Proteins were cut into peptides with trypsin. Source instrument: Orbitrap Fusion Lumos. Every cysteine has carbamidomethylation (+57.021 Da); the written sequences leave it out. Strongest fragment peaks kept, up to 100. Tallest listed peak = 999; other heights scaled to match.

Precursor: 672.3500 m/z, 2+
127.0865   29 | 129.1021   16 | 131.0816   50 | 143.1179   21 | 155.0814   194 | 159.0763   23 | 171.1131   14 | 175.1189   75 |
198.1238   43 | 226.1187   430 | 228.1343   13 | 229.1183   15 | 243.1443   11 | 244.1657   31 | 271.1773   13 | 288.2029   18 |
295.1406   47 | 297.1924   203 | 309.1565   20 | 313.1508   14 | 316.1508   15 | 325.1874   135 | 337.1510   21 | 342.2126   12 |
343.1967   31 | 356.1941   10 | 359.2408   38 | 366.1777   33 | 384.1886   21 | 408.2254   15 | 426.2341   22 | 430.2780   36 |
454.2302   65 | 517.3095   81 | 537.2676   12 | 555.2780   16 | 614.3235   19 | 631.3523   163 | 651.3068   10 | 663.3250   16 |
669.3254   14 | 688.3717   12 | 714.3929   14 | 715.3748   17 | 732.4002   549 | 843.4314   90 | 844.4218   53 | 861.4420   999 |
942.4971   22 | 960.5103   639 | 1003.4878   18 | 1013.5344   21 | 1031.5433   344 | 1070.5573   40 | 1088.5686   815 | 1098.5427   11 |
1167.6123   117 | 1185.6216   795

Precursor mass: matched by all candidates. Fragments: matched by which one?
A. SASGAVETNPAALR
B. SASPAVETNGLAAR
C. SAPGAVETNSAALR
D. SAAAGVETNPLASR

Choose C, SAPGAVETNSAALR. The number of matched b and y ions is 6 for A, 5 for B, 15 for C and 3 for D.

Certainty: 99%
Annotation: 175.1189 is y1; 288.2029 is y2; 359.2408 is y3; 430.2780 is y4; 517.3095 is y5; 631.3523 is y6; 732.4002 is y7; 861.4420 is y8; 960.5103 is y9; 1031.5433 is y10; 1088.5686 is y11; 1185.6216 is y12; 159.0763 is b2; 313.1508 is b4; 384.1886 is b5; 271.1773 is y2-17; 342.2126 is y3-17; 614.3235 is y6-17; 714.3929 is y7-18; 715.3748 is y7-17; 843.4314 is y8-18; 844.4218 is y8-17; 942.4971 is y9-18; 1013.5344 is y10-18; 1070.5573 is y11-18; 1167.6123 is y12-18; 295.1406 is b4-18; 366.1777 is b5-18; 131.0816 is a2; 228.1343 is a3; 356.1941 is a5; 127.0865 is internal-PG-28; 143.1179 is internal-AV-28; 155.0814 is internal-PG; 171.1131 is internal-AV; 226.1187 is internal-APG; 229.1183 is internal-VE; 325.1874 is internal-PGAV; 343.1967 is internal-SAAL; 454.2302 is internal-PGAVE; 555.2780 is internal-PGAVET